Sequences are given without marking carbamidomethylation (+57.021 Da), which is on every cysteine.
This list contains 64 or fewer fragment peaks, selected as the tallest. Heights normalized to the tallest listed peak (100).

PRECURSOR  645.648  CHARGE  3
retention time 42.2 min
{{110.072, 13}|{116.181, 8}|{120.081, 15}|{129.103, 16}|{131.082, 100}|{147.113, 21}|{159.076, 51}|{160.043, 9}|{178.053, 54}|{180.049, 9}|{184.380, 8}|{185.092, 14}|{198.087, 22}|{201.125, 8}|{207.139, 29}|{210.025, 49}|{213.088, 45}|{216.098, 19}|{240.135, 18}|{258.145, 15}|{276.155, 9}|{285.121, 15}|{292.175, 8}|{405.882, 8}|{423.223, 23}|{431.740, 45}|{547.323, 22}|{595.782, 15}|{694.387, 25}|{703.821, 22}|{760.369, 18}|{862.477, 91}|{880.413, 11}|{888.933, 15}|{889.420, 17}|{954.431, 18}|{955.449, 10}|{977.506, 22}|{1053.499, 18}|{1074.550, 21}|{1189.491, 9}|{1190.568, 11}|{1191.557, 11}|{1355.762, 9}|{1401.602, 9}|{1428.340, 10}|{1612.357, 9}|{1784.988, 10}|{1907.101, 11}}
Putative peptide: SAGSLISEHVNGCTVFEK
Confidence: secure
Elemental formula: C82H131N23O29S; Calculated monoisotopic mass: 1933.9204 Da; Share of listed intensity explained: 43%; Cleavages seen: 10 of 17; Observed mass: 1933.922 Da; Order not shown by the fragments: S1-A2, S4-L5, S7-E8, N11-V15
Peak labels: 110.07 = imm. H, 120.08 = imm. F, 129.10 = y1-H2O, 131.08 = a2, 147.11 = y1, 159.08 = b2, 198.09 = b3-H2O, 201.13 = internal SL, 216.10 = b3, 258.15 = y2-H2O, 276.16 = y2, 285.12 = b4-H2O, 423.22 = y3, 595.78 = y10++, 703.82 = y12++, 760.37 = y13++, 880.41 = y16-NH3++, 888.93 = y16++, 954.43 = y8, 1053.50 = y9, 1190.57 = y10
Looks chimeric with: GSAPDPAFASTLR [z=2] - 547.32 = y5, 694.39 = y6, 862.48 = y8, 977.51 = y9, 1074.55 = y10

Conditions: The peptides result from digestion with trypsin. Instrument used: Q Exactive. Fragmentation used: HCD.